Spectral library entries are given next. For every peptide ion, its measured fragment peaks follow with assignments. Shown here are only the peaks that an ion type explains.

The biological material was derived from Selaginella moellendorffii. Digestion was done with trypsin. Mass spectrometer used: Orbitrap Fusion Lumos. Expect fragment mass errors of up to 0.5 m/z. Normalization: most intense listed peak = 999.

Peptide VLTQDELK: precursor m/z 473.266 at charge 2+
#1 185.2 [33] = a(2)
#2 213.1 [43] = b(2)
#3 464.6 [999] = precursor-H2O++
#4 632.4 [38] = y(5)
#5 633.4 [17] = y(5) isotope
#6 733.6 [346] = y(6)
#7 734.6 [157] = y(6) isotope
Posterior probability: 98%

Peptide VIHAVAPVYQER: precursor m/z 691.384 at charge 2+
#1 350.3 [175] = b(3)
#2 421.3 [211] = b(4)
#3 520.4 [420] = b(5)
#4 521.5 [93] = b(5) isotope
#5 578.4 [85] = y(4)-NH3
#6 585.5 [999] = y(10)++
#7 591.5 [357] = b(6)
#8 592.6 [131] = b(6) isotope
#9 595.6 [73] = y(4)
#10 682.1 [919] = precursor-H2O++
#11 791.5 [677] = y(6)
#12 792.6 [180] = y(6) isotope
#13 862.7 [871] = y(7)
#14 863.6 [188] = y(7) isotope
#15 961.8 [545] = y(8)
#16 962.7 [243] = y(8) isotope
#17 1032.8 [299] = y(9)
#18 1033.7 [133] = y(9) isotope
Posterior probability: 99%

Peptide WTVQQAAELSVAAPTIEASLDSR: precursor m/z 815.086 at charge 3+
#1 545.1 [297] = y(10)++
#2 577.5 [86] = y(5)
#3 580.7 [65] = y(11)++
#4 598.7 [659] = b(11)-H2O++
#5 643.2 [945] = b(12)++
#6 648.6 [84] = y(6)
#7 678.8 [511] = b(13)++
#8 777.6 [155] = y(7)
#9 778.5 [76] = y(7) isotope
#10 785.6 [132] = b(7)
#11 914.6 [101] = b(8)
#12 915.5 [65] = b(8) isotope
#13 1027.8 [118] = b(9)
#14 1088.8 [999] = y(10)
#15 1089.8 [526] = y(10) isotope
#16 1096.8 [145] = b(10)-H2O
#17 1159.8 [231] = y(11)
#18 1160.8 [131] = y(11) isotope
#19 1230.9 [240] = y(12)
#20 1231.9 [164] = y(12) isotope
#21 1338.0 [65] = b(13)-H2O
#22 1356.0 [115] = b(13)
#23 1357.1 [93] = b(13) isotope
Posterior probability: 99%

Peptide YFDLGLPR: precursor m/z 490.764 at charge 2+
#1 272.3 [132] = y(2)
#2 283.2 [305] = a(2)
#3 311.2 [227] = b(2)
#4 385.4 [76] = y(3)
#5 426.3 [236] = b(3)
#6 427.3 [57] = b(3) isotope
#7 442.4 [459] = y(4)
#8 443.4 [94] = y(4) isotope
#9 511.4 [119] = a(4)
#10 539.3 [159] = b(4)
#11 540.4 [47] = b(4) isotope
#12 555.5 [185] = y(5)
#13 556.5 [43] = y(5) isotope
#14 578.3 [15] = b(5)-H2O
#15 596.4 [56] = b(5)
#16 597.5 [17] = b(5) isotope
#17 670.6 [999] = y(6)
#18 671.5 [329] = y(6) isotope
#19 709.5 [160] = b(6)
#20 710.5 [47] = b(6) isotope
#21 817.6 [62] = y(7)
#22 818.6 [25] = y(7) isotope
Posterior probability: 99%